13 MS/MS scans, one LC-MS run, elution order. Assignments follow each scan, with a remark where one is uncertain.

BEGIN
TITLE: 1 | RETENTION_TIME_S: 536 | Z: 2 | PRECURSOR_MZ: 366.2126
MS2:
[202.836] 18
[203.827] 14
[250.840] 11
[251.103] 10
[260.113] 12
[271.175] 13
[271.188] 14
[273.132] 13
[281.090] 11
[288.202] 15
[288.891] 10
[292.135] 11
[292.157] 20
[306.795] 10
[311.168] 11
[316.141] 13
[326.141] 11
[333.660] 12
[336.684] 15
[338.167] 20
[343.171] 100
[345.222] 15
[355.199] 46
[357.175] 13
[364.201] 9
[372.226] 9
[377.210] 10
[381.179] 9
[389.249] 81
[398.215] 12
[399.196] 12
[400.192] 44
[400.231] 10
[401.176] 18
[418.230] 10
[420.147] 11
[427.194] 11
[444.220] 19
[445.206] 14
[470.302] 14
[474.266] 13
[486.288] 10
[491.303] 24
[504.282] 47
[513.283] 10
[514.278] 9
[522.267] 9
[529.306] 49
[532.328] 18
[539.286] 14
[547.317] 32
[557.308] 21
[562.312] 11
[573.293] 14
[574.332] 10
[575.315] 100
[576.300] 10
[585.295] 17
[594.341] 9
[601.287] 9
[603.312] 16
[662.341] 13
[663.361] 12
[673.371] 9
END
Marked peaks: no assignments
Rank 1: no reliable match

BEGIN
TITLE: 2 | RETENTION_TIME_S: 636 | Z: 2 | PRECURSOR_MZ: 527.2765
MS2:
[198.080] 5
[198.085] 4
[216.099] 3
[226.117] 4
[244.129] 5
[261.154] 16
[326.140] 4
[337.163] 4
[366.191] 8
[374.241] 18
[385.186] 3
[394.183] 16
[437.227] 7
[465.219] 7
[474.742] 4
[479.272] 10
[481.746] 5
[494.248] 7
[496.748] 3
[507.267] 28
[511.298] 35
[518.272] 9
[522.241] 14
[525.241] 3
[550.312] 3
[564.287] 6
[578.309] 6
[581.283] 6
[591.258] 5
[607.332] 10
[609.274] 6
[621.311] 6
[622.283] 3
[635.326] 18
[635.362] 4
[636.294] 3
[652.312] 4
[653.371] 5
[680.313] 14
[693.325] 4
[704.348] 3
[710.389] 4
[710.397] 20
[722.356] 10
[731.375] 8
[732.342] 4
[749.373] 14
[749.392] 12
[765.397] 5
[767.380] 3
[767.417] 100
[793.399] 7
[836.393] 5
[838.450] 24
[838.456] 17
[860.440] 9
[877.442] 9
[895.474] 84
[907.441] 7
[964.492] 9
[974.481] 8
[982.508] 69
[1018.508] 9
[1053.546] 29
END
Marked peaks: no assignments
Rank 1: no confident match

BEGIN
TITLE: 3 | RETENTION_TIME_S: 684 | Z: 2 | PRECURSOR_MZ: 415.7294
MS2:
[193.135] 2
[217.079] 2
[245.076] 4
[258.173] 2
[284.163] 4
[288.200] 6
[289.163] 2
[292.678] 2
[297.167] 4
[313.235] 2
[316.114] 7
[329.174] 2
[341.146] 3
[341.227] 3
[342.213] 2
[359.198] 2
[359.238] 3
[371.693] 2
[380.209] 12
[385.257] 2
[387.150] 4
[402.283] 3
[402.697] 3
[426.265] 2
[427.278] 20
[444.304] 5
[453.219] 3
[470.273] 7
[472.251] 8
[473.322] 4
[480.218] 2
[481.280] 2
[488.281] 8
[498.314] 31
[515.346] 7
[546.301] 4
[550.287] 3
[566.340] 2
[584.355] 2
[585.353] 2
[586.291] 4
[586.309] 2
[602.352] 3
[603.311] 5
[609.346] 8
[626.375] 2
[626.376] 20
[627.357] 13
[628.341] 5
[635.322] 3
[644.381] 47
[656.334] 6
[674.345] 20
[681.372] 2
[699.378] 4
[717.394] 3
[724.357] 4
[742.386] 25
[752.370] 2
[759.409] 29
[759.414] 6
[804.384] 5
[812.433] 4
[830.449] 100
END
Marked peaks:
444.304 y3 +LRR
515.346 y4 +A
258.173 y4(2+)
644.381 y5 +E
759.409 y6 +D
380.209 y6(2+)
316.114 b3 +ADE
387.150 b4 +A
656.334 b6 +LR
427.278 y3-17
498.314 y4-17
626.375 y5-18
627.357 y5-17
742.386 y6-17
371.693 y6-17(2+)
628.341 a6
830.449 prec
245.076 int DE
341.227 int ALR
470.273 int EALR
Rank 1: ADEALRR, very likely, 90%

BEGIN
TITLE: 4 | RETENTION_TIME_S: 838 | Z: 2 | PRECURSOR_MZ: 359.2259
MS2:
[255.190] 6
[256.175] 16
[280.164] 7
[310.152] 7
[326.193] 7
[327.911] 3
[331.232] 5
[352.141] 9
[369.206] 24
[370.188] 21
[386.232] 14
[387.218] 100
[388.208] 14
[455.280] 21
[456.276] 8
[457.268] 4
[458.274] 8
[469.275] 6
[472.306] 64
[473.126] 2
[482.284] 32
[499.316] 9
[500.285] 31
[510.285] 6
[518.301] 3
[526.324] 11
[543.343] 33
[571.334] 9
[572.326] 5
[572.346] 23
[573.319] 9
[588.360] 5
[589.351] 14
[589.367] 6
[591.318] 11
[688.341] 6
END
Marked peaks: no assignments
Rank 1: no peptide assigned

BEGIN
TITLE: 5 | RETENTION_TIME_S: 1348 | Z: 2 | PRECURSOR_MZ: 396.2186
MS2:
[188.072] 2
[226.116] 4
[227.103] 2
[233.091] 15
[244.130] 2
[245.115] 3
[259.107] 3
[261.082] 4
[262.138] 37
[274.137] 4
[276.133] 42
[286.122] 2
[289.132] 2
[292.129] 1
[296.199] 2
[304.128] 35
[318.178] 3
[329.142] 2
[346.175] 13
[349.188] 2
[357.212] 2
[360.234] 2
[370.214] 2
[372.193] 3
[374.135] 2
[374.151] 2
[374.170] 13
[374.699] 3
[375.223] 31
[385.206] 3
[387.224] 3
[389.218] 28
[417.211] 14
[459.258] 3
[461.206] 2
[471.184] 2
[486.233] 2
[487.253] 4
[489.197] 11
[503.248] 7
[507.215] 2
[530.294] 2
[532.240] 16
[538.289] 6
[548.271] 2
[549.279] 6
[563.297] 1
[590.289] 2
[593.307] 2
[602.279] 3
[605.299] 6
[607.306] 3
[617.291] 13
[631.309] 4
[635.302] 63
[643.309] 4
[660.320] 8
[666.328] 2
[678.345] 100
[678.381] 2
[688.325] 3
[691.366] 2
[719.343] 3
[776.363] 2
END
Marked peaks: no assignments
Rank 1: none found

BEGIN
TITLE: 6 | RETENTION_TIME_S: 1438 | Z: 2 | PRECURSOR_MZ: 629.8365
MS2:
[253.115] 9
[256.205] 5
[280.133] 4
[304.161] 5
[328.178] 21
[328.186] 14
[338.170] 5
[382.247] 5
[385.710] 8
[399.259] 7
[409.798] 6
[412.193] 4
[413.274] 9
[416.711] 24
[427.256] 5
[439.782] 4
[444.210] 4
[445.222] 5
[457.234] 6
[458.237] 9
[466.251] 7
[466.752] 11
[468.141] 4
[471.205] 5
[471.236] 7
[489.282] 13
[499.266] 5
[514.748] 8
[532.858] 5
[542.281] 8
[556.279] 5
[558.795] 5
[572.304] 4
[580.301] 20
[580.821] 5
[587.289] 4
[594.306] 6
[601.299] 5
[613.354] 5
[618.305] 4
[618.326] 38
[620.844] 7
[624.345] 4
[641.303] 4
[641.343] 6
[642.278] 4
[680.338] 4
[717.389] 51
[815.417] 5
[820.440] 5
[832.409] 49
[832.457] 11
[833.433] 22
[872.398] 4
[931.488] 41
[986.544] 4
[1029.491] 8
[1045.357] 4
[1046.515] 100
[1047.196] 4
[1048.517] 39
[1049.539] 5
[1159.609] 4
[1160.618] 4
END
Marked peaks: no assignments
Rank 1: not identified

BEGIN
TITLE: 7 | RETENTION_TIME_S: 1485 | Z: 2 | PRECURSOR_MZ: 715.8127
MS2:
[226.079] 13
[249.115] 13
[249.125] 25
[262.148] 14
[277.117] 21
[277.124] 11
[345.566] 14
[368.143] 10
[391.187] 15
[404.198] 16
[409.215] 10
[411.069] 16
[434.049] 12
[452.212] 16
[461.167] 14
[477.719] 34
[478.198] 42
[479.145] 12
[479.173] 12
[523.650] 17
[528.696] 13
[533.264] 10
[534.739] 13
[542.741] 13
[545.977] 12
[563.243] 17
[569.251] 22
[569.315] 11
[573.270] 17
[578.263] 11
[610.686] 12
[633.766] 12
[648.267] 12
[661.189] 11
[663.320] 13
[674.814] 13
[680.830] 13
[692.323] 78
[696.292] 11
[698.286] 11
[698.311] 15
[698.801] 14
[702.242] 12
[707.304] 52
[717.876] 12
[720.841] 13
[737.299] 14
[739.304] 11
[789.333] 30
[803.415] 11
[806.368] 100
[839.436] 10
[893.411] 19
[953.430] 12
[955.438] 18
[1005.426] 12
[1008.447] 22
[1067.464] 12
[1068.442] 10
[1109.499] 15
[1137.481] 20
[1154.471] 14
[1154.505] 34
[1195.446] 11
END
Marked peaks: no assignments
Rank 1: no peptide assigned

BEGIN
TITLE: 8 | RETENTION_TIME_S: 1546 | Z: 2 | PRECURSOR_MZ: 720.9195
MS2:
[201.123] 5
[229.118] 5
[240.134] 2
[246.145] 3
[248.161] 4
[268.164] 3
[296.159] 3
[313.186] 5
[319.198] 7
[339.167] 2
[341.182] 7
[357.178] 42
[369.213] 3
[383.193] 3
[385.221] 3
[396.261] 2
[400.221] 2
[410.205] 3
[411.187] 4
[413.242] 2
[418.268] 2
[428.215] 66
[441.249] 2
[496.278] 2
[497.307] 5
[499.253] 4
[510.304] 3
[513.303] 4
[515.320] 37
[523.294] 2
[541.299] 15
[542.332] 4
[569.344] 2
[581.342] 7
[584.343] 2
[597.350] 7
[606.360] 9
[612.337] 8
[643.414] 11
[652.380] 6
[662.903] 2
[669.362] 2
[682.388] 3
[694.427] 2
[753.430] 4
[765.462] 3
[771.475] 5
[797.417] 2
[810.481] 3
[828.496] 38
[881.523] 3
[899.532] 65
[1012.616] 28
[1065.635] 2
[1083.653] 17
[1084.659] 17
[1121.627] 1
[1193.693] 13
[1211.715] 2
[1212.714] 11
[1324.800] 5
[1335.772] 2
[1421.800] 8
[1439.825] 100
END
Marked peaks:
248.161 y2 +TK
319.198 y3 +A
418.268 y4 +V
515.320 y5 +P
643.414 y6 +K
771.475 y7 +Q
828.496 y8 +G
899.532 y9 +A
1012.616 y10 +I
1083.653 y11 +A
542.332 y11(2+)
1211.715 y12 +Q
606.360 y12(2+)
1324.800 y13 +L
662.903 y13(2+)
229.118 b2 +DL
357.178 b3 +Q
428.215 b4 +A
541.299 b5 +I
612.337 b6 +A
669.362 b7 +G
797.417 b8 +Q
1121.627 b11 +KPV
497.307 y5-18
810.481 y8-18
881.523 y9-18
1065.635 y11-18
1193.693 y12-18
597.350 y12-18(2+)
339.167 b3-18
410.205 b4-18
411.187 b4-17
523.294 b5-18
201.123 a2
400.221 a4
513.303 a5
584.343 a6
1439.825 prec
268.164 int PVA
313.186 int LQA
369.213 int PVAT
385.221 int AGQK
396.261 int KPVA
1084.659 y11+i
1212.714 y12+i
Rank 1: DLQAIAGQKPVATK via the M+1 peak, very likely, 90%

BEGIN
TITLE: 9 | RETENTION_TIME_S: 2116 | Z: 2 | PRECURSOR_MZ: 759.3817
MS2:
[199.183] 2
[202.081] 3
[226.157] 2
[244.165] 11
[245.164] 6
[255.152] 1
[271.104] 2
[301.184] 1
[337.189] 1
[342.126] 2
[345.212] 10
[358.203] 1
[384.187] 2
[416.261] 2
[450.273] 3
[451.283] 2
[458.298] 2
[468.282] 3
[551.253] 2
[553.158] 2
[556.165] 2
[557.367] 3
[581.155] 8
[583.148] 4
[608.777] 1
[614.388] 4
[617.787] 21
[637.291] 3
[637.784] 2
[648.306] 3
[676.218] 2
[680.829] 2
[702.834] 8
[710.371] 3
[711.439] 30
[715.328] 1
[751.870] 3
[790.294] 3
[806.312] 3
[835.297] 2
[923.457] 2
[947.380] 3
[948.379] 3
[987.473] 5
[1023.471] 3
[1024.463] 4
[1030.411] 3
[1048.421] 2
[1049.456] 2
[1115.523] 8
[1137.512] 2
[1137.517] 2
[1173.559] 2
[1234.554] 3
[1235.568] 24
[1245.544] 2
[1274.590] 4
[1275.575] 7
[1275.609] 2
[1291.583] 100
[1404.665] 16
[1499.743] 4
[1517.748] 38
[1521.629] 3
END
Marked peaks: no assignments
Rank 1: none found

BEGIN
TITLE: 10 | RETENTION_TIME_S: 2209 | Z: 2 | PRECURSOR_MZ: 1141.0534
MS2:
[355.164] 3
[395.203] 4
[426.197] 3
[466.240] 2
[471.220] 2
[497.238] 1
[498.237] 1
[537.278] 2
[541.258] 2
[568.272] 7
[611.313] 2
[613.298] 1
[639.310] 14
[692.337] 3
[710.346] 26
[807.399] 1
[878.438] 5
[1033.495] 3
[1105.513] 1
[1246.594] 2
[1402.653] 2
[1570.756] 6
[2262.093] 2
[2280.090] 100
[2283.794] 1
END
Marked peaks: no assignments
Rank 1: not identified

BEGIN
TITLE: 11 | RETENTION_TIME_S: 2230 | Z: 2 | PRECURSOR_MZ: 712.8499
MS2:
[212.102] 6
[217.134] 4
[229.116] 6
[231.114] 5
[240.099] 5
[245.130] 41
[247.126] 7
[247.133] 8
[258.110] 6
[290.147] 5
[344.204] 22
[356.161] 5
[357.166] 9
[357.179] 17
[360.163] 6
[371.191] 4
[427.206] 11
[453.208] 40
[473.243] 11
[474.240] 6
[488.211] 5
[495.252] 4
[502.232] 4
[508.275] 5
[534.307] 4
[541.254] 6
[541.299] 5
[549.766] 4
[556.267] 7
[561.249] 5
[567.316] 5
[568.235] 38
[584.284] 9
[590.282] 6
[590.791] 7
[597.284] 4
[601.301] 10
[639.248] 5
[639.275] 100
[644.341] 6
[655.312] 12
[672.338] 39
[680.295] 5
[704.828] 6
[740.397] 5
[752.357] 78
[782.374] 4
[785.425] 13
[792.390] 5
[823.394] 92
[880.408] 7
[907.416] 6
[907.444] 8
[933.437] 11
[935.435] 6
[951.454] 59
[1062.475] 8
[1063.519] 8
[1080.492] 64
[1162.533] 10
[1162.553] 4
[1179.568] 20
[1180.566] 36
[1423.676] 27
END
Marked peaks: no assignments
Rank 1: no peptide assigned
Part of the spectrum fits: LMVEQALADYDR, charge 2, m/z 712.35; its peaks: b2 245.130, y2 290.147, y3 453.208, b4 473.243, y4 568.235, b5 601.301, y5 639.275, b6 672.338, y6 752.357, b7 785.425, y7 823.394, y8 951.454, y9 1080.492, y10 1179.568

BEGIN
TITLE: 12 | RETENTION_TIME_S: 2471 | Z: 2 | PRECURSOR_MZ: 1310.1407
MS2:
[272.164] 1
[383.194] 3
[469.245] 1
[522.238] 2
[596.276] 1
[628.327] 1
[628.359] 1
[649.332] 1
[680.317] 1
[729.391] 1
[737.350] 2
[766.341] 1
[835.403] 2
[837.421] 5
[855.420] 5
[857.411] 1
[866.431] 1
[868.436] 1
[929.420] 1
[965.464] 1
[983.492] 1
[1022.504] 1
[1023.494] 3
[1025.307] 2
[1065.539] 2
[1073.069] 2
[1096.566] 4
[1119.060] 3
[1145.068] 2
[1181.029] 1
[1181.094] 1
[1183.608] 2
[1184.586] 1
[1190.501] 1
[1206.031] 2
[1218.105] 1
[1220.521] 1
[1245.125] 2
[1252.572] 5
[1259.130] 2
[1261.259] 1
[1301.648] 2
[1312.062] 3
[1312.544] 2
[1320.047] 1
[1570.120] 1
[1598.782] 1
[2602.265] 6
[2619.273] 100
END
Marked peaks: no assignments
Rank 1: unidentified

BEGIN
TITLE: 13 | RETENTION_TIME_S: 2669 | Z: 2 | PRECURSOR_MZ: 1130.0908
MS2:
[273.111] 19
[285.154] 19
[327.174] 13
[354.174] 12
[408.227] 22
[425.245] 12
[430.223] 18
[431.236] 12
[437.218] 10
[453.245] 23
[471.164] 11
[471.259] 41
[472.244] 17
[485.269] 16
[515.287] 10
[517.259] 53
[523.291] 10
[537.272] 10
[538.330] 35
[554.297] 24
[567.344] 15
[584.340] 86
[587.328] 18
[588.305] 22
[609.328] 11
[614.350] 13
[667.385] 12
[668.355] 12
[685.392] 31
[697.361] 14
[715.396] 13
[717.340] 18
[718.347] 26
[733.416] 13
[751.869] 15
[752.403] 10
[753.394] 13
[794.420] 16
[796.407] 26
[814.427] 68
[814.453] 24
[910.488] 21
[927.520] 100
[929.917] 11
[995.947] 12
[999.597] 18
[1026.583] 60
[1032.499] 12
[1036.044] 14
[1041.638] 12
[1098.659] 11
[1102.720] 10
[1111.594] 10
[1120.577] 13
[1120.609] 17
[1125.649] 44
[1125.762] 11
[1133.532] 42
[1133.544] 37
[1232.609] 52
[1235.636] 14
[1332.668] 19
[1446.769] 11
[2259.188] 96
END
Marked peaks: no assignments
Rank 1: unknown
Part of the spectrum fits: VANSVLTELVVTDSIEASDPAK, charge 2, m/z 1129.58; its peaks: b3 285.154, b5 471.259, y5 517.259, b6 584.340, b7 685.392, y7 717.340, b8 814.427, b9 927.520, b10 1026.583, b11 1125.649, y11 1133.532

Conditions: The biological source of the sample is Caulobacter vibrioides NA1000. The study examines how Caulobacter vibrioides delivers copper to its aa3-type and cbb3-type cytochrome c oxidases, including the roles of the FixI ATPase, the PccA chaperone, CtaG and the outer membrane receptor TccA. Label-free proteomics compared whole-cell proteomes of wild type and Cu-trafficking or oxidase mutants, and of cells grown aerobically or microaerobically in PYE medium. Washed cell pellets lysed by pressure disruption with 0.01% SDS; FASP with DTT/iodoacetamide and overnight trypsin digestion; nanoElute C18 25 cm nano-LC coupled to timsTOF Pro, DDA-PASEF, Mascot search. Sample details: strain: NA1000; material: whole cells. Digest: trypsin. Instrument used: timsTOF Pro.